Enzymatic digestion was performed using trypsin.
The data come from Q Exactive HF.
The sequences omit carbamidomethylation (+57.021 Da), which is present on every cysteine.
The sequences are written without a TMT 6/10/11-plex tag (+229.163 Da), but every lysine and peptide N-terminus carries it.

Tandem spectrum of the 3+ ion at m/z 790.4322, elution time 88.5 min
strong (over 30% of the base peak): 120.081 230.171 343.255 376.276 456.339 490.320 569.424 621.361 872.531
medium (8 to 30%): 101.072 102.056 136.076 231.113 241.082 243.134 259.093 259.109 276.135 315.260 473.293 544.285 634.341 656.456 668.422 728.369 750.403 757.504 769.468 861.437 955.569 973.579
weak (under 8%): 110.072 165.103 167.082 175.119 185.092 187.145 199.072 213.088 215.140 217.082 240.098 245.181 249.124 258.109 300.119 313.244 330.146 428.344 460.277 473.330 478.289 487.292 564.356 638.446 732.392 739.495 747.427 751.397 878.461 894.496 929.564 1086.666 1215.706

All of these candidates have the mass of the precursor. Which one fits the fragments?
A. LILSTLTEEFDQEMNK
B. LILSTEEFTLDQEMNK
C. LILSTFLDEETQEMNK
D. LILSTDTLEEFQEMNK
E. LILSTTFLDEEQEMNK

LILSTDTLEEFQEMNK, listed as D.

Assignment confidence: 99%
Marked peaks:
- 101.072: imm(Q)
- 102.056: imm(E)
- 120.081: imm(F)
- 187.145: int(TL-28)
- 199.072: int(TD-18)
- 215.140: int(TL)
- 217.082: int(TD)
- 230.171: whole tag
- 240.098: int(QE-18)
- 241.082: int(EE-18)
- 243.134: int(LE)
- 258.109: int(QE)
- 259.093: int(EE)
- 276.135: int(FQ)
- 315.260: a1
- 343.255: b1
- 376.276: y1
- 428.344: a2
- 456.339: b2
- 473.293: y2-17
- 490.320: y2
- 569.424: b3
- 621.361: y3
- 638.446: b4-18
- 656.456: b4
- 732.392: y4-18
- 739.495: b5-18
- 750.403: y4
- 757.504: b5
- 861.437: y5-17
- 872.531: b6
- 878.461: y5
- 955.569: b7-18
- 973.579: b7
- 1086.666: b8
- 1215.706: b9
Likely interfering peptide: AAFDIFVLGAEDGCISTK, charge 3, m/z 791.43; its peaks: y3 564.356, b4 634.341, b5 747.427, b6 894.496